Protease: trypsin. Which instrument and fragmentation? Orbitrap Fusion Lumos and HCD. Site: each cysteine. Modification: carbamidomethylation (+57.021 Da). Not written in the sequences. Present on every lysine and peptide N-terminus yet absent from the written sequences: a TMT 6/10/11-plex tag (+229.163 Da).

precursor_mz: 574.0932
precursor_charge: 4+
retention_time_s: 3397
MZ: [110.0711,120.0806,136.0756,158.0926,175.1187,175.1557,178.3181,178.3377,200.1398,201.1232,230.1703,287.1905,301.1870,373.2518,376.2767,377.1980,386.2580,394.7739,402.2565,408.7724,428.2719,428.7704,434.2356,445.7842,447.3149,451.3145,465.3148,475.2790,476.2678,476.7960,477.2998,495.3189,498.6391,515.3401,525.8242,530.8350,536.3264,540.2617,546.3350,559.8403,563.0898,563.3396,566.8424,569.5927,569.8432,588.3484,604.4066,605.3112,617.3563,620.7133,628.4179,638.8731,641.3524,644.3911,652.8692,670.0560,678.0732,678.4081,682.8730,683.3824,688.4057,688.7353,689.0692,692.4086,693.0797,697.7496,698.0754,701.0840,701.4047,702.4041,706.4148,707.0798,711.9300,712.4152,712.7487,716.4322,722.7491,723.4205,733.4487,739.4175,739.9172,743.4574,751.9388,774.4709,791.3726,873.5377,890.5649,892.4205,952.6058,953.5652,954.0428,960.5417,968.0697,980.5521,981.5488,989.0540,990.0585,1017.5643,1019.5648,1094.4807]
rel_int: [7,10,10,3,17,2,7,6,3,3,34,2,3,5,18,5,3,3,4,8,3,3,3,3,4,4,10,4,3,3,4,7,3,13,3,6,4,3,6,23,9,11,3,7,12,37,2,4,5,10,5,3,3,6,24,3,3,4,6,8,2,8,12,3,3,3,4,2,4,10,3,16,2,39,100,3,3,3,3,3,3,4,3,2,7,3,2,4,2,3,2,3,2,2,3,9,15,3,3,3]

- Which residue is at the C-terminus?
  That is arginine (R).

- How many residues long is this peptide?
  15 residues long.

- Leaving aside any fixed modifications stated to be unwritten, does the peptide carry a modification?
  No modifications to list.

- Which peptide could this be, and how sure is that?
  * GTKALMDEVVKATSR (very strong, 99%)

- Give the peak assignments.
  - 158.0926: y1-17
- 175.1187: y1
- 230.1703: whole tag
- 287.1905: b1
- 373.2518: b3^2
- 408.7724: b4^2
- 434.2356: y4
- 445.7842: y6^2
- 465.3148: b5^2
- 495.3189: y7^2
- 530.8350: b6^2
- 559.8403: y8^2
- 569.5927: prec-18^4
- 569.8432: prec-17^4
- 588.3484: b7^2
- 617.3563: y9^2
- 620.7133: b11^3
- 644.3911: b12^3
- 652.8692: b8^2
- 678.0732: b13^3
- 678.4081: b13^3 13C
- 682.8730: y10^2
- 702.4041: b9^2
- 707.0798: b14^3
- 739.4175: y11^2
- 739.9172: y11^2 13C
- 751.9388: b10^2
- 774.4709: y5-17
- 873.5377: y6-17
- 890.5649: y6
- 953.5652: y13^2

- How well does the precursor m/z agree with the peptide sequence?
  Compared with the calculated m/z (574.0934), the error amounts to -0.3 ppm.

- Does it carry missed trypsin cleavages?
  2 altogether: after K3 and K11.

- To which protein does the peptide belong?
  Phosphoglycerate kinase 1 (PGK1, P00558), residues 351 to 365.

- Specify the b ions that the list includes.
  b1, b3, b4, b5, b6, b7, b8, b9, b10, b11, b12, b13 and b14.